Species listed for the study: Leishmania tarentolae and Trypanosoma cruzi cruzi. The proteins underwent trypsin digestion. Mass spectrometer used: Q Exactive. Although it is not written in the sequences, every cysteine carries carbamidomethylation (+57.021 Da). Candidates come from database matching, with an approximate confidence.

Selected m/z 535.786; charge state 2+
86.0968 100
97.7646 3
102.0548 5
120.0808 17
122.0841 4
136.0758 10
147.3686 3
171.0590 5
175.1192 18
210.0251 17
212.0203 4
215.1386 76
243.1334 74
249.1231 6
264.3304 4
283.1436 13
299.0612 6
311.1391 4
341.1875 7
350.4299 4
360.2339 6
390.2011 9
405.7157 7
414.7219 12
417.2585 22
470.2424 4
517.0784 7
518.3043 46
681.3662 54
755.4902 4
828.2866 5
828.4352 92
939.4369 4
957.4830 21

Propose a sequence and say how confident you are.
IEFYTGGKR
Probability correct: 99%
Close rivals: nothing close

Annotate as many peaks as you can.
86.0968  L/I immonium
828.4352  y7
215.1386  a2
243.1334  b2
681.3662  y6
518.3043  y5
417.2585  y4
957.4830  y8
175.1192  y1
120.0808  F immonium
283.1436  internal-FY-CO
414.7219  y7^2
136.0758  Y immonium
390.2011  b3
405.7157  y7-H2O^2
341.1875  y6^2
360.2339  y3
102.0548  E immonium
470.2424  y8-H2O^2
311.1391  internal-FY

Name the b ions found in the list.
b2 and b3.

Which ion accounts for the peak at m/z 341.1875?
What appears at m/z 341.1875 is y6^2, namely the last 6 residues (YTGGKR), charge 2+.